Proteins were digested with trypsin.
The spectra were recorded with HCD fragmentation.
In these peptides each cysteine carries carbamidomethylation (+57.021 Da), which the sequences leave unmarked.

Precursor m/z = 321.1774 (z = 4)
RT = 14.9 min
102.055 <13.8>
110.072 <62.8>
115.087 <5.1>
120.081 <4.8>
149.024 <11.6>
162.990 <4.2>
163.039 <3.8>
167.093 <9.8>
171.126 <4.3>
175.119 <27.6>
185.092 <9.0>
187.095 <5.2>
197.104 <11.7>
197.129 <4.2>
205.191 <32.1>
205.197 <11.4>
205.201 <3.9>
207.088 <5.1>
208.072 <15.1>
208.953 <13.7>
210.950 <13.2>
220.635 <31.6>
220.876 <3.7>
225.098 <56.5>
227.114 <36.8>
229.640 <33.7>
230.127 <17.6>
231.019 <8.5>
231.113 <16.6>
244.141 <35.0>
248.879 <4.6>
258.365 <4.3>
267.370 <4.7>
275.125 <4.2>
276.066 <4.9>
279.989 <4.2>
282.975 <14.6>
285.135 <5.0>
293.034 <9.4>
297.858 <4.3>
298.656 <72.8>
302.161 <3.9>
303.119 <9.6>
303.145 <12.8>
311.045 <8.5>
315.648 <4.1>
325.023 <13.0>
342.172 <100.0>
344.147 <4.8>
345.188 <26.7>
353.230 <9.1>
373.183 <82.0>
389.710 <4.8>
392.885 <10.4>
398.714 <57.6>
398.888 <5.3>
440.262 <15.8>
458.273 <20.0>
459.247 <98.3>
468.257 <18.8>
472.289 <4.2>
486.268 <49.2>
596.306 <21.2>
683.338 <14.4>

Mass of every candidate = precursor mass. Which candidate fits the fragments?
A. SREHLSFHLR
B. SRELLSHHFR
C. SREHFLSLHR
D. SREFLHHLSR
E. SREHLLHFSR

B fits best.

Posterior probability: 0.99
Peaks accounted for: {"175.119": "y1", "459.247": "y3", "230.127": "y3²⁺", "596.306": "y4", "298.656": "y4²⁺", "683.338": "y5", "342.172": "y5²⁺", "398.714": "y6²⁺", "398.888": "y9³⁺", "244.141": "b2", "373.183": "b3", "187.095": "b3²⁺", "486.268": "b4", "389.710": "y6-H2O²⁺", "227.114": "b2-NH3", "468.257": "b4-H2O", "345.188": "a3", "458.273": "a4", "197.104": "internal SH-CO", "207.088": "internal SH-H2O", "225.098": "internal SH", "275.125": "internal HH", "285.135": "internal HF", "102.055": "imm. E", "110.072": "imm. H", "120.081": "imm. F"}